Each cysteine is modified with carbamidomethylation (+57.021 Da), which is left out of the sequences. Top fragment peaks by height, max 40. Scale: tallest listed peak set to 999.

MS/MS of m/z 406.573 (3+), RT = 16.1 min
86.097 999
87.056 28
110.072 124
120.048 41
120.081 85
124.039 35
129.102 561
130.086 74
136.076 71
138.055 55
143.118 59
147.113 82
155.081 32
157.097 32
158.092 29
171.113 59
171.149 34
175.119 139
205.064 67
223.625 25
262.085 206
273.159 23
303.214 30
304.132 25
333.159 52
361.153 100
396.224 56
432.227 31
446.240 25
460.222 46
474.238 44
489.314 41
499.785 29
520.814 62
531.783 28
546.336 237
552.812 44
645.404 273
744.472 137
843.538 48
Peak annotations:
m/z 175.119: y1 +R
m/z 303.214: y2 +K
m/z 489.314: y4 +SV
m/z 546.336: y5 +G
m/z 645.404: y6 +V
m/z 744.472: y7 +V
m/z 843.538: y8 +V
m/z 552.812: y11 2+ +GGM(+15.99)
m/z 171.113: b2 +IG
m/z 474.238: b5 +GM(+15.99)V
m/z 158.092: y1-NH3
m/z 520.814: y11-CH4SO 2+
m/z 143.118: a2
m/z 446.240: a5
m/z 129.102: int VG-CO
m/z 157.097: int VG
m/z 205.064: int GM(+15.99)
m/z 262.085: int GGM(+15.99)
m/z 304.132: int GM(+15.99)V
m/z 361.153: int GGM(+15.99)V
m/z 86.097: imm. L/I
Peptide: IGGM(+15.99)VVVGSVKR
Est. probability: 99%
Formula: C52H96N16O15S | Theoretical neutral mass: 1216.6962 Da | Protein: Cytochrome c-type biogenesis protein CcmE (ccmE, B6EJ35) | Residues: 61-72 | Species: Aliivibrio salmonicida | Neutral mass: 1216.697 Da

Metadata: Sample: Aliivibrio salmonicida LFI1238. Sample details: strain: LFI1238; medium: minimal medium with 1% beta-chitin as sole carbon source; time: mid-exponential phase. Cleavage enzyme: trypsin. How were the spectra acquired? On Q Exactive, using HCD.